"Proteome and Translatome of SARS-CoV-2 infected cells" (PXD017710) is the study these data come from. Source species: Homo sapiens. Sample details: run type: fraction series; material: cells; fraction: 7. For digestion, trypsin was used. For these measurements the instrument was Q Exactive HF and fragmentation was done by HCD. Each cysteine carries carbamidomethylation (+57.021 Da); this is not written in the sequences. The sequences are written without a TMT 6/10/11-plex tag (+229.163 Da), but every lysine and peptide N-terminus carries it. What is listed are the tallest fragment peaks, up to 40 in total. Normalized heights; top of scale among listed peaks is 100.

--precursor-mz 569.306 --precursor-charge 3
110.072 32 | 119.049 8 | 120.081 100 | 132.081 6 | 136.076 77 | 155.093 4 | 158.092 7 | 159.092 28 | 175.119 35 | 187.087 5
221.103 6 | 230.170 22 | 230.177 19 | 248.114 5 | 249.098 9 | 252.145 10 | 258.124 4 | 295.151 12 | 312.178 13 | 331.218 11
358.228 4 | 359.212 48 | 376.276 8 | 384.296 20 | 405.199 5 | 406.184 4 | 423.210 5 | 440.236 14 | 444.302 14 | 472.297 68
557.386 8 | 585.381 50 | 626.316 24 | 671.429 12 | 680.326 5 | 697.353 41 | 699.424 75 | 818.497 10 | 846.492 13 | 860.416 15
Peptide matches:
#1 ELLNFYAWQHR (99%)
Modifications: only the fixed ones | Molecular formula: C78[13C]4H117N20[15N]O19 | Calculated mass: 1704.8939 Da | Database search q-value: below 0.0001 | Source protein: Ribosomal RNA-processing protein 7 homolog A (RRP7A, Q9Y3A4) | Position in protein: 237-247
Peak assignments:
H immonium	110.072
F immonium	120.081
Y immonium	136.076
y1-17	158.092
W immonium	159.092
y1	175.119
tag ion	230.170
int(AW)	258.124
y2-17	295.151
y2	312.178
a1	331.218
b1	359.212
y3-17	423.210
y3	440.236
a2	444.302
b2	472.297
a3	557.386
b3	585.381
y4	626.316
a4	671.429
y5-17	680.326
y5	697.353
b4	699.424
a5	818.497
b5	846.492
y6	860.416